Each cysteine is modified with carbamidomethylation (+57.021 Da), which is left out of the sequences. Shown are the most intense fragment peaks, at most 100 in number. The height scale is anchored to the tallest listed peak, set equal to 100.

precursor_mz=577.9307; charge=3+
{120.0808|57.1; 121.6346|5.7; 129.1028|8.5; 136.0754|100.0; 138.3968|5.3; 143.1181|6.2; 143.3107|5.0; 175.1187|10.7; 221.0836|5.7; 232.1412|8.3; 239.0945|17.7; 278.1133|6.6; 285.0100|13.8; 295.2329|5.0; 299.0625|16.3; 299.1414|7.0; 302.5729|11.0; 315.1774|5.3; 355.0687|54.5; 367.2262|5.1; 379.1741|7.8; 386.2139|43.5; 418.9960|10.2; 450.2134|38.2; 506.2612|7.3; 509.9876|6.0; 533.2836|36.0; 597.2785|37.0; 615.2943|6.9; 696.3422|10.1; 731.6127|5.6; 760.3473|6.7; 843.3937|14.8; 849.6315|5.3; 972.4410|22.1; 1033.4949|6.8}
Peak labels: imm(F) (120.0808) | imm(Y) (136.0754) | y(1)+ (175.1187) | y(2)+ (232.1412) | b(2)+ (278.1133) | y(5)++ (299.1414) | y(3)-CH4SO+ (315.1774) | y(3)+ (379.1741) | y(4)-CH4SO+ (386.2139) | y(4)+ (450.2134) | y(5)-CH4SO+ (533.2836) | y(5)+ (597.2785) | b(5)+ (615.2943) | y(6)-CH4SO+ (696.3422) | y(6)+ (760.3473) | b(7)+ (843.3937) | b(8)+ (972.4410)
Top hit: YNLHSLDEYFAM[Oxidation]GR (confidence 99%)
Modified residues: oxidation on M12
Elemental formula: C77H110N20O24S
Monoisotopic mass: 1730.7723 Da
Intensity explained: 68%
Bond coverage: 9 of 13
Source protein: 5-methyltetrahydropteroyltriglutamate--homocysteine S-methyltransferase (ASPBRDRAFT_31046, A0A1L9UI03)
Position in protein: 86-99
Precursor neutral mass: 1730.770 Da
Order taken from the database: Y1-N2, L3-S5, L6-D7

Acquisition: This sample is of Aspergillus brasiliensis CBS 101740 origin. Recorded for this sample: strain: CBS 101740; material: conidia; treatment: pulsed light; dose: 1.24 J/cm2. Enzymatic digestion was performed using trypsin. The spectra were recorded on Q Exactive HF.